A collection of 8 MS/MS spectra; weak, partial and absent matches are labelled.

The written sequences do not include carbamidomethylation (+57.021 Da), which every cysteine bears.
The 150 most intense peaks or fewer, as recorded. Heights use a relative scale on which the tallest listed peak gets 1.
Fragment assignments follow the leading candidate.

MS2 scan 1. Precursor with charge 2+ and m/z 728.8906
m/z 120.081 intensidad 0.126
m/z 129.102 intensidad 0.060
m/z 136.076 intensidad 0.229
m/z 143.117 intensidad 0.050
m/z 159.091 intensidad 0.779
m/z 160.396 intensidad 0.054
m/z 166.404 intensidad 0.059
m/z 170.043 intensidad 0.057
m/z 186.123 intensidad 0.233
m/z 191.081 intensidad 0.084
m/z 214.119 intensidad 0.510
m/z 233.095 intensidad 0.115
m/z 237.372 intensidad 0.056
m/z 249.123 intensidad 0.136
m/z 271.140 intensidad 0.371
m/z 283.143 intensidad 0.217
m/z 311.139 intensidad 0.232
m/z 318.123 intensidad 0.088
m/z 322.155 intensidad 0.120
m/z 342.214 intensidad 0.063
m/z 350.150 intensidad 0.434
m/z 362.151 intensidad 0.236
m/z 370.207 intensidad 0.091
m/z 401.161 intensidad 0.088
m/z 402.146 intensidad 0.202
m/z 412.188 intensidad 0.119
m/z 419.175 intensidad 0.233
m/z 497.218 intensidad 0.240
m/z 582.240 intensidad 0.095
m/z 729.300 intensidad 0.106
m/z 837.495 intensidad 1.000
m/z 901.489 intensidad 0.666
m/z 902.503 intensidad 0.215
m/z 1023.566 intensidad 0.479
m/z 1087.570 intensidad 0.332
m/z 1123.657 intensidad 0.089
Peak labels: 322.155 -> y(2) +M(+15.99)R; 901.489 -> y(9); 1087.570 -> y(10) +W; 214.119 -> b(2) +NV; 271.140 -> b(3) +G; 370.207 -> b(4) +V; 362.151 -> y(3)-NH3; 419.175 -> y(4)-NH3; 837.495 -> y(9)-CH4SO; 1023.566 -> y(10)-CH4SO; 186.123 -> a(2); 342.214 -> a(4); 159.091 -> Imm-W
Match: NVGVWPVGIVGGM(+15.99)R [90%]

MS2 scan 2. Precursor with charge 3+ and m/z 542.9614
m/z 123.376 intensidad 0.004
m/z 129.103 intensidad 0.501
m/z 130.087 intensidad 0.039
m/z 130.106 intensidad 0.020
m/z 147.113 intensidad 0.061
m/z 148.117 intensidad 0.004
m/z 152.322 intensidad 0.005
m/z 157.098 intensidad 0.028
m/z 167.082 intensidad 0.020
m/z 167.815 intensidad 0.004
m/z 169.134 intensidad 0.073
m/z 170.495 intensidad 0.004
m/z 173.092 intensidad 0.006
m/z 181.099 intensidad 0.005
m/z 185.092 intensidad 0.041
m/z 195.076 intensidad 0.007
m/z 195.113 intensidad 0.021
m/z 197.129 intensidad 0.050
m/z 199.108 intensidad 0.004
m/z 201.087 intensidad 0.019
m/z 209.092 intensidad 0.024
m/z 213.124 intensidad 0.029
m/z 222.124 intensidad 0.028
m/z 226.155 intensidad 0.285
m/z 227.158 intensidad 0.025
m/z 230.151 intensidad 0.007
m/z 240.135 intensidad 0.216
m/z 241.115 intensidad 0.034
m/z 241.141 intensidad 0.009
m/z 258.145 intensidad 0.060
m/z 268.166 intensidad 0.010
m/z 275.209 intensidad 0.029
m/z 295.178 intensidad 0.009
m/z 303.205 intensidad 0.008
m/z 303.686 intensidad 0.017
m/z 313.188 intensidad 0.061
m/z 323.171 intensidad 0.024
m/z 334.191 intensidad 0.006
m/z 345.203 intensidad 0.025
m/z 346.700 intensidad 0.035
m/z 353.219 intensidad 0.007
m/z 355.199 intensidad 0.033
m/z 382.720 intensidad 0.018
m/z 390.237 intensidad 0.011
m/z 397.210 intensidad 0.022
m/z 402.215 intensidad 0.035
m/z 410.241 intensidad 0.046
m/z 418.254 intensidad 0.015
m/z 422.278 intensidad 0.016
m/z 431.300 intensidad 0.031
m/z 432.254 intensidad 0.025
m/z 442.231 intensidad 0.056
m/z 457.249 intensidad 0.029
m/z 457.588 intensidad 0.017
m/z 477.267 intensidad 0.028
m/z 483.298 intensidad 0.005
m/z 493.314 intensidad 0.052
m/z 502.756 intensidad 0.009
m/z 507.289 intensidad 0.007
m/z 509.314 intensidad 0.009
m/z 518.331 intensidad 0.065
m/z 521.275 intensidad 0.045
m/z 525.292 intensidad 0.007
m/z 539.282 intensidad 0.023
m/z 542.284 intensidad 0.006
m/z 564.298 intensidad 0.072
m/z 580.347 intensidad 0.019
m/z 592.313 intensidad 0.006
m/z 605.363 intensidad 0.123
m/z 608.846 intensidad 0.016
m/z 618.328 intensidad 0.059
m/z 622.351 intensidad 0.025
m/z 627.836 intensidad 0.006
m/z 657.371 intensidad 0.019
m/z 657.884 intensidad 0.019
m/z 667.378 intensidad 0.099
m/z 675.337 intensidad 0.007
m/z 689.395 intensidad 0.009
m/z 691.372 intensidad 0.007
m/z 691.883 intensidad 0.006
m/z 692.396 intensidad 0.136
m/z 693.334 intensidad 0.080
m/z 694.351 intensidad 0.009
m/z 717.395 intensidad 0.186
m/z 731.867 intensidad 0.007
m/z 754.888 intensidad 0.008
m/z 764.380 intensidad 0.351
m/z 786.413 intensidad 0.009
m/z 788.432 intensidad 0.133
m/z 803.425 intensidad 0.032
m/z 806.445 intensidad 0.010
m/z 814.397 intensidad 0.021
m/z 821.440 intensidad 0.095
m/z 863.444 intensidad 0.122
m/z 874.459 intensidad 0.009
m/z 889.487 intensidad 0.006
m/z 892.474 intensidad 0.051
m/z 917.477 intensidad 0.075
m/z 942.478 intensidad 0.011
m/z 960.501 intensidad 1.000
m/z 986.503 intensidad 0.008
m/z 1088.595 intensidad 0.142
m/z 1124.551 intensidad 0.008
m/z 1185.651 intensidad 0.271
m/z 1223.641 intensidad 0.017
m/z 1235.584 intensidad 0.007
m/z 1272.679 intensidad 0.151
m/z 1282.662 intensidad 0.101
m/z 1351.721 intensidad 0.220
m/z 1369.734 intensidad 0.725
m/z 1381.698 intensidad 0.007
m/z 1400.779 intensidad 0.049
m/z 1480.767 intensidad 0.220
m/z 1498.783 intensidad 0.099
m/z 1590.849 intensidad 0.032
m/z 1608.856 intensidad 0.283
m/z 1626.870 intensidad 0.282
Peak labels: 147.113 -> y(1) +K; 303.205 -> y(3) +GV; 390.237 -> y(4) +S; 477.267 -> y(5) +S; 564.298 -> y(6) +S; 764.380 -> y(8) +AE; 863.444 -> y(9) +V; 960.501 -> y(10) +P; 1088.595 -> y(11) +K; 1185.651 -> y(12) +P; 1272.679 -> y(13) +S; 1369.734 -> y(14) +P; 457.249 -> y(14)^3; 1498.783 -> y(15) +E; 258.145 -> b(2) +KE; 355.199 -> b(3) +P; 442.231 -> b(4) +S; 539.282 -> b(5) +P; 667.378 -> b(6) +K; 334.191 -> b(6)^2; 382.720 -> b(7)^2 +P; 432.254 -> b(8)^2 +V; 1381.698 -> b(14); 1480.767 -> b(15) +V; 129.103 -> y(1)-H2O; 130.087 -> y(1)-NH3; 675.337 -> y(7)-H2O; 627.836 -> y(13)-H2O^2; 1351.721 -> y(14)-H2O; 240.135 -> b(2)-H2O; 521.275 -> b(5)-H2O; 230.151 -> a(2); 1626.870 -> precursor; 157.098 -> internal GV; 167.082 -> internal PS-H2O; 169.134 -> internal PV-CO; 173.092 -> internal AE-CO; 185.092 -> internal PS; 197.129 -> internal PV; 201.087 -> internal AE; 226.155 -> internal PK; 268.166 -> internal PVA; 295.178 -> internal SPK-H2O; 313.188 -> internal SPK; 397.210 -> internal PVAE; 410.241 -> internal PSPK; 422.278 -> internal PKPV; 493.314 -> internal PKPVA; 130.106 -> y(1)-H2O isotope; 148.117 -> y(1) isotope; 227.158 -> internal PK isotope
Match: KEPSPKPVAESSSGVK [70%] or EPSPKPVAESSSGVKK [30%]
Another sequence also explains some of the peaks.

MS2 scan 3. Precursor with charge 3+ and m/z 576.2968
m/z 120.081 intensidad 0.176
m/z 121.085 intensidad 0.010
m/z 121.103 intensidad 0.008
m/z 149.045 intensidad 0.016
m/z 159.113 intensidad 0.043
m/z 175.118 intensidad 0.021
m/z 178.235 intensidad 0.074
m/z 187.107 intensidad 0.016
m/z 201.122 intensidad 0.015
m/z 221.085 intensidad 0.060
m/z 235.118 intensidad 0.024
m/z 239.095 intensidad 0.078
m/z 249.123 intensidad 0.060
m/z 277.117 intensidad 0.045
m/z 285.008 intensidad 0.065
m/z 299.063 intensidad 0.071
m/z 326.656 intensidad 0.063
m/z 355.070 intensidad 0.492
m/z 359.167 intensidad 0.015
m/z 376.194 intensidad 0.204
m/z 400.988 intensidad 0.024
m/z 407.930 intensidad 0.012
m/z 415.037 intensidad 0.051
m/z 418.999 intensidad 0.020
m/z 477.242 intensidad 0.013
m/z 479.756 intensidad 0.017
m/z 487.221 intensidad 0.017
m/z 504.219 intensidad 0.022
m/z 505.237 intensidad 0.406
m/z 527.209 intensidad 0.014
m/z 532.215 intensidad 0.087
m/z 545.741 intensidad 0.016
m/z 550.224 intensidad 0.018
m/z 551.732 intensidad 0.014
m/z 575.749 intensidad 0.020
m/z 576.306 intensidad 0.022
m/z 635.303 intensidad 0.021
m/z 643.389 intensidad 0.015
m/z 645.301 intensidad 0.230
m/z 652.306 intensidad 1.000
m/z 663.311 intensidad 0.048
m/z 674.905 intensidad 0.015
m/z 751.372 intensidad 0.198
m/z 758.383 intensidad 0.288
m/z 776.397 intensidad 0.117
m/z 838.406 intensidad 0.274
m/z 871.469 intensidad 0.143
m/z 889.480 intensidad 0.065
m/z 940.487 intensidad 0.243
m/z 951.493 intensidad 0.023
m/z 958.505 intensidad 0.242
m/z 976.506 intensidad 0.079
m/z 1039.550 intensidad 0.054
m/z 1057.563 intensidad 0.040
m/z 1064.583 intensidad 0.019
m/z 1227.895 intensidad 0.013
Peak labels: 175.118 -> y(1) +R; 376.194 -> y(3) +NS; 505.237 -> y(4) +E; 652.306 -> y(5) +F; 326.656 -> y(5)^2; 751.372 -> y(6) +V; 838.406 -> y(7) +S; 951.493 -> y(8) +L; 1064.583 -> y(9) +L; 550.224 -> b(5); 663.311 -> b(6) +L; 776.397 -> b(7) +L; 889.480 -> b(8) +L; 976.506 -> b(9) +S; 359.167 -> y(3)-NH3; 487.221 -> y(4)-H2O; 532.215 -> b(5)-H2O; 645.301 -> b(6)-H2O; 758.383 -> b(7)-H2O; 871.469 -> b(8)-H2O; 958.505 -> b(9)-H2O; 479.756 -> b(9)-H2O^2; 1057.563 -> b(10)-H2O; 159.113 -> internal SV-CO; 187.107 -> internal SV; 201.122 -> internal LS; 235.118 -> internal PH; 249.123 -> internal FE-CO; 277.117 -> internal FE; 120.081 -> Imm-F; 121.085 -> Imm-F isotope
Match: EGEPHLLLSVFENSR [99%]

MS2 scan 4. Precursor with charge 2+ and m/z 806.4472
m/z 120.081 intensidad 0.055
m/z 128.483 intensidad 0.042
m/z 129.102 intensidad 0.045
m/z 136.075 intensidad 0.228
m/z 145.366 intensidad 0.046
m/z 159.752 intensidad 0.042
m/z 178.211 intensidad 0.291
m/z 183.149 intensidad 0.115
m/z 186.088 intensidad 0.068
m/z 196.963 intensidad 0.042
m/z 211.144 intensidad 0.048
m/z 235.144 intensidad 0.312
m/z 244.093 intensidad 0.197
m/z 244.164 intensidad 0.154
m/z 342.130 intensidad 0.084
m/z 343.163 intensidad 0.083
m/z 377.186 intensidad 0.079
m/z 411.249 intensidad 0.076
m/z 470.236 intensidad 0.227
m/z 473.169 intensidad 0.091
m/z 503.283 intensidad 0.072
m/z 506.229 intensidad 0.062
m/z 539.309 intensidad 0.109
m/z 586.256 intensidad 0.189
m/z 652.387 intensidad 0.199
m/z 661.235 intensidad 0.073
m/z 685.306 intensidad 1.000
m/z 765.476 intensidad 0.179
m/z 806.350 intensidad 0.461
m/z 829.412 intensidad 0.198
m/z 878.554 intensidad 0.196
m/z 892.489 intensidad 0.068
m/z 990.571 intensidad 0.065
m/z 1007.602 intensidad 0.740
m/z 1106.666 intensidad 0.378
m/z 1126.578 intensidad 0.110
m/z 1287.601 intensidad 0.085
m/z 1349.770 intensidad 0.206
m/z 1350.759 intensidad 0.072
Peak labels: 411.249 -> y(3) +HVR; 539.309 -> y(4) +Q; 652.387 -> y(5) +L; 765.476 -> y(6) +L; 878.554 -> y(7) +L; 1007.602 -> y(8) +E; 1106.666 -> y(9) +V; 1349.770 -> y(11) +NE; 377.186 -> b(3) +YVN; 506.229 -> b(4) +E; 990.571 -> y(8)-NH3; 829.412 -> b(7)-H2O; 235.144 -> a(2); 244.093 -> internal NE; 343.163 -> internal VNE; 136.075 -> Imm-Y
Match: YVNEVELLLQHVR [99%]

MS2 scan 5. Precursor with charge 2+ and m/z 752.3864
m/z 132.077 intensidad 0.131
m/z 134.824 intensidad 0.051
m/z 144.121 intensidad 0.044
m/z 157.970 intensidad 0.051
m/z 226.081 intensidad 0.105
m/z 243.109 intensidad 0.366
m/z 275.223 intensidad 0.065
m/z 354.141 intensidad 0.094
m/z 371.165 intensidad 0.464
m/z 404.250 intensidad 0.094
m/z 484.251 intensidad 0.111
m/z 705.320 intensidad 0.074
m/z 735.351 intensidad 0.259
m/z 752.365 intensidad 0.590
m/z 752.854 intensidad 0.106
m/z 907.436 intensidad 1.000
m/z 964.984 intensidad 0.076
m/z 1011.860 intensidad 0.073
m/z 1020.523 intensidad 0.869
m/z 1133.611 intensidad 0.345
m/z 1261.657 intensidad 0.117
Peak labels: 404.250 -> y(4); 735.351 -> y(7) +SED; 907.436 -> y(9) +TA; 1020.523 -> y(10) +I; 1133.611 -> y(11) +L; 1261.657 -> y(12) +Q; 243.109 -> b(2) +NQ; 371.165 -> b(3) +Q; 484.251 -> b(4) +L; 226.081 -> b(2)-NH3; 354.141 -> b(3)-NH3
Match: NQQLITASEDGTVK [90%]

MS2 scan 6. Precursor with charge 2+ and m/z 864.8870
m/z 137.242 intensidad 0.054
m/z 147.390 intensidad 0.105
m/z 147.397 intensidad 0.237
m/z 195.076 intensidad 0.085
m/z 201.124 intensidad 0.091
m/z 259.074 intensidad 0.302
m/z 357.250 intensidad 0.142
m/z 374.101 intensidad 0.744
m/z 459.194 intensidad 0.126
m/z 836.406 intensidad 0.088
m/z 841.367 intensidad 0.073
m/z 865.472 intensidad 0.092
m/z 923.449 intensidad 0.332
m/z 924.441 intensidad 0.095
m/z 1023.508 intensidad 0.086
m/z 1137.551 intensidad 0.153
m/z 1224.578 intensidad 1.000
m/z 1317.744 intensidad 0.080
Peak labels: 357.250 -> y(3) +PIK; 836.406 -> y(7); 923.449 -> y(8) +S; 1137.551 -> y(10) +DV; 1224.578 -> y(11) +S; 259.074 -> b(2)-H2O; 374.101 -> b(3)-H2O; 201.124 -> internal IS
Match: EM(+15.99)DISDVSYNDSPIK [90%]

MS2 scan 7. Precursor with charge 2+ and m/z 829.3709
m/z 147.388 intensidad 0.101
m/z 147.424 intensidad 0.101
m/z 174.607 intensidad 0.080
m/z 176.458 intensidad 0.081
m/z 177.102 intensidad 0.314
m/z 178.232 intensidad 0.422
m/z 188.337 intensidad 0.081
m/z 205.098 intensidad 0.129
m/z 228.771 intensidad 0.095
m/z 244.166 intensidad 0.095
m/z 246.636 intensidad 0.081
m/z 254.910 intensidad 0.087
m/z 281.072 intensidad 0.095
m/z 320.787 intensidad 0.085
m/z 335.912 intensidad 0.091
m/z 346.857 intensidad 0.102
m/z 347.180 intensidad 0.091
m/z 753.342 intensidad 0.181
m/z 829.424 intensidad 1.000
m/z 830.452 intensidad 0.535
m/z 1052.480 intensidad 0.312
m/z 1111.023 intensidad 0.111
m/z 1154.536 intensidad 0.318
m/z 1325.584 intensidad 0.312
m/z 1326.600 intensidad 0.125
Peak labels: 244.166 -> y(2) +PK; 753.342 -> y(7); 1052.480 -> y(10) +GEI; 1325.584 -> y(13) +GDT; 205.098 -> b(2) +GF; 177.102 -> a(2)
Match: GFQGDTGEIGDSYSPK [90%]

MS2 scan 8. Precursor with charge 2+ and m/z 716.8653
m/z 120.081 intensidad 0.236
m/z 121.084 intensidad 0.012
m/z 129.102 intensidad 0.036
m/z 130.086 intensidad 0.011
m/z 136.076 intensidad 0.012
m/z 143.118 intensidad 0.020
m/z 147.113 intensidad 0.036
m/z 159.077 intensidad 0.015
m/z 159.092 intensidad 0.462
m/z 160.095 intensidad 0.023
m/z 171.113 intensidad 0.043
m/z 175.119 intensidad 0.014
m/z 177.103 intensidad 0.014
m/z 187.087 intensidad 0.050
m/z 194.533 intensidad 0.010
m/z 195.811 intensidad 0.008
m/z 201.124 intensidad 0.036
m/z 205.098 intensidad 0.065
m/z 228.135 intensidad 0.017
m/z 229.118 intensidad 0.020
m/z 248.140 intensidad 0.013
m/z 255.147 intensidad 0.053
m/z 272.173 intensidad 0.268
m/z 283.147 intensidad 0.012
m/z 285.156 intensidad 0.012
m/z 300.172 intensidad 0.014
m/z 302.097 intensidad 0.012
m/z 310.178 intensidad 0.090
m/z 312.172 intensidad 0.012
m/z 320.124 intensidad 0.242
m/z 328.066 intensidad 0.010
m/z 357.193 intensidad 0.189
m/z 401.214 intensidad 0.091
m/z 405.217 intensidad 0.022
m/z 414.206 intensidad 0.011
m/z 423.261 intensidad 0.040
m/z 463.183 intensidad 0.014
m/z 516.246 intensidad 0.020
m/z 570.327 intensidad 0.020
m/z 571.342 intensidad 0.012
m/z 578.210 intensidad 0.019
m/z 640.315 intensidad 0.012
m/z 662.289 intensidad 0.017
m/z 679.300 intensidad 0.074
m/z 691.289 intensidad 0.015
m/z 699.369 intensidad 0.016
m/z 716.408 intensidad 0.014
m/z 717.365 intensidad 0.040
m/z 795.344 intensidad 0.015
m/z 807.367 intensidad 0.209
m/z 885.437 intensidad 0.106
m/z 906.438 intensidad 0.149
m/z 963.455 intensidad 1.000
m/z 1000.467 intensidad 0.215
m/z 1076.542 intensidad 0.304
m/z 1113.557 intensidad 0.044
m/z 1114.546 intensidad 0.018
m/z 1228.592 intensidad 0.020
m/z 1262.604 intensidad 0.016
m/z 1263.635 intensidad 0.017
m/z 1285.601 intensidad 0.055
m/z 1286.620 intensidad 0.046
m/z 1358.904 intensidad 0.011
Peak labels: 175.119 -> y(1) +R; 272.173 -> y(2) +P; 401.214 -> y(3) +E; 516.246 -> y(4) +D; 679.300 -> y(5) +Y; 807.367 -> y(6) +Q; 906.438 -> y(7) +V; 963.455 -> y(8) +G; 1076.542 -> y(9) +I; 1262.604 -> y(10) +W; 171.113 -> b(2) +GL; 357.193 -> b(3) +W; 255.147 -> y(2)-NH3; 662.289 -> y(5)-NH3; 143.118 -> a(2); 228.135 -> internal VQ; 285.156 -> internal GVQ; 300.172 -> internal LW; 136.076 -> Imm-Y; 159.092 -> Imm-W; 160.095 -> Imm-W isotope
Match: GLWIGVQYDEPR [99%]

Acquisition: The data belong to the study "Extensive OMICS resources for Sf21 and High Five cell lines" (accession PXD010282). The study's record names Spodoptera frugiperda and Trichoplusia ni. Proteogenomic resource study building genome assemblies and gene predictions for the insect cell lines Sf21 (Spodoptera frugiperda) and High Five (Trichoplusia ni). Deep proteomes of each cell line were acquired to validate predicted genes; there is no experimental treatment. The peptides come from proteins digested with trypsin. Fragment m/z values are singly charged equivalents where a charge could be assigned, and as recorded otherwise.